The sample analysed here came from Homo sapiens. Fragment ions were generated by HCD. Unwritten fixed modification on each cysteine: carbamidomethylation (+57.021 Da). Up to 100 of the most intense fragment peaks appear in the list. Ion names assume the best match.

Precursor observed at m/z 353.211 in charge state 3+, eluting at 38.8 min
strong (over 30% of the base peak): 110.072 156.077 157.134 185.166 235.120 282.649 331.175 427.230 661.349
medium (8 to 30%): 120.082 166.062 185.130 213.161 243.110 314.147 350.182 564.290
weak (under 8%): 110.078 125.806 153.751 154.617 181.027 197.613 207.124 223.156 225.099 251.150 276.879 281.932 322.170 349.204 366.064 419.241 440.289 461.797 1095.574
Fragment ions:
156.077 y1
243.110 y2
314.147 y3
427.230 y4
564.290 y5
282.649 y5++
661.349 y6
331.175 y6++
185.130 b2
225.099 y2-H2O
322.170 y6-H2O++
157.134 a2
185.166 int LV-CO
207.124 int PH-CO
213.161 int LV
223.156 int HI-CO
235.120 int PH
251.150 int HI
419.241 int PHIA
110.072 imm. H
What it could be:
- ALVLPHIASH (0.99)
Modifications: none
Chemical formula: C49H80N14O12
Calculated monoisotopic mass: 1056.6080 Da
Bond coverage: 7 of 9
Protein's organism: Homo sapiens
Measured neutral mass: 1056.611 Da
Stretches of unproven order: A1-L2, V3-L4